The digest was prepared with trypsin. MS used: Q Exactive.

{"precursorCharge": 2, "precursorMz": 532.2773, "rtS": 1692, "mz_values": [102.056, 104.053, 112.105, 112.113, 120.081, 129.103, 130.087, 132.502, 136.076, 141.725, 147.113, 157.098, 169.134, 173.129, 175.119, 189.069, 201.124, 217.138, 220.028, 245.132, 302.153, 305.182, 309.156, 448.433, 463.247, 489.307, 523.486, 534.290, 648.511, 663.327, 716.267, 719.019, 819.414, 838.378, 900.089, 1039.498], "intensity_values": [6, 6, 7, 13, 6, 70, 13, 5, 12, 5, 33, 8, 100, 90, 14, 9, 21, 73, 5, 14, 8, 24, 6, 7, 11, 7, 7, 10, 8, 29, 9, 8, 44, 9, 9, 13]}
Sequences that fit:
1. IMGVEASASAK, probability 99%
Modifications: none; Chemical formula: C44H78N12O16S; Theoretical neutral mass: 1062.5379 Da; Share of listed intensity explained: 50%; Bonds covered: 7 of 10; Measured neutral mass: 1062.540 Da
Annotated peaks: 147.113 y1, 305.182 y3, 463.247 y5, 534.290 y6, 663.327 y7, 819.414 y9, 245.132 b2, 302.153 b3, 129.103 y1-H2O, 130.087 y1-NH3, 201.124 y2-NH3, 217.138 a2, 102.056 Imm-E, 104.053 Imm-M